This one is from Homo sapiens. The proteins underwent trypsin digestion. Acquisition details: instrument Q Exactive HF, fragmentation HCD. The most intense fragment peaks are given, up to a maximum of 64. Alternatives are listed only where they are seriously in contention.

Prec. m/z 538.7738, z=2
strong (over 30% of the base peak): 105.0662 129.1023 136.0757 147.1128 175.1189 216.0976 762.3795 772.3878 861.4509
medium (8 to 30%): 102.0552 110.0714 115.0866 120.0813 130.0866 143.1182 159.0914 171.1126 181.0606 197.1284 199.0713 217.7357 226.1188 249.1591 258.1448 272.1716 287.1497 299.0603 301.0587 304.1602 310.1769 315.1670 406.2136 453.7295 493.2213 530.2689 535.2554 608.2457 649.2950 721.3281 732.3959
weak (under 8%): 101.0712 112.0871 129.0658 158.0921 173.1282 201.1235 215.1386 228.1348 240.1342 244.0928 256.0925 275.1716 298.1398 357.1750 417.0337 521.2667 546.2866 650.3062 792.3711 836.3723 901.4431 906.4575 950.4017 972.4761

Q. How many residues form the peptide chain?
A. 9 residues in total.

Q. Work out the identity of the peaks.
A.
mz,ion
101.0712,immonium Q
102.0552,immonium E
129.1023,y1-18
130.0866,y1-17
147.1128,y1
199.0713,b2-17
216.0976,b2
258.1448,y2-17
275.1716,y2
298.1398,b3-17
315.1670,b3
357.1750,int. INE
406.2136,y3
535.2554,y4
649.2950,y5
762.3795,y6
861.4509,y7
972.4761,y8-17

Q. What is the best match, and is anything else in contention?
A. SQVINEMQK [0.99]

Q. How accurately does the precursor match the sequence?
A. The calculated m/z equals 538.7739; accordingly, the error equals -0.1 ppm.

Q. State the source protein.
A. Autophagy protein 5 (ATG5, Q9H1Y0), residues 139 to 147.